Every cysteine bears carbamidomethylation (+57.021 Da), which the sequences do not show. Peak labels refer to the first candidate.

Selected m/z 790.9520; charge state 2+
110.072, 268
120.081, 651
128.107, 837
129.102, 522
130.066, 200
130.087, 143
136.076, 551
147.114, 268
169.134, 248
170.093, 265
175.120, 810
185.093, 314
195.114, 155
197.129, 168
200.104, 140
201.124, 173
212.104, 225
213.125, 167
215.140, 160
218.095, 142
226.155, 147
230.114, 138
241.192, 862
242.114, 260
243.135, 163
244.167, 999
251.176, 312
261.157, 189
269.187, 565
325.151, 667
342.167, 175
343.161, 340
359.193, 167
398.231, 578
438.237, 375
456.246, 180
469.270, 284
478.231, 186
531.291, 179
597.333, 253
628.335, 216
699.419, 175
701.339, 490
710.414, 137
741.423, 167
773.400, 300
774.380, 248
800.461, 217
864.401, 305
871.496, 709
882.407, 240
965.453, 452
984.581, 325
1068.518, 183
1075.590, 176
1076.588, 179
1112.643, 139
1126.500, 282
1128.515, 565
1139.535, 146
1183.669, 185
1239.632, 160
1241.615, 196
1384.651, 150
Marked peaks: y1 +K 147.114, y2 +P 244.167, y3 +D 359.193, y7 699.419, y8 +T 800.461, y9 +A 871.496, y10 +I 984.581, y11 +Q 1112.643, y12 +A 1183.669, b2 +[+42.0106]-LL 269.187, b3 +E 398.231, b4 +A 469.270, b5 +Q 597.333, b6 +I 710.414, y1-H2O 129.102, y1-NH3 130.087, y2-H2O 226.155, y3-NH3 342.167, b2-H2O 251.176, a1 128.107, a2 241.192, int(ATG-H2O) 212.104, int(ATG) 230.114
Top candidate: [+42.0106]-LLEAQIATGGIIDPK - 0.85; else none of these - 0.15
Mods: acetylation on the N-terminus
Molecular formula: C71H121N17O23
Explained intensity: 42%
Bond coverage: 10 of 14
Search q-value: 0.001
Species: Homo sapiens
Measured neutral mass: 1579.889 Da

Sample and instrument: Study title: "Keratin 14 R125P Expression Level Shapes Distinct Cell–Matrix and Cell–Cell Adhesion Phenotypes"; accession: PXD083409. Sample species: Homo sapiens. Conditions of this sample: material: integrin adhesion complexes from keratinocytes; time: 72 h culture; extract: DTBP-crosslinked integrin adhesion complex isolation, in-gel trypsin digestion. The digestion used trypsin. The data come from Q Exactive HF.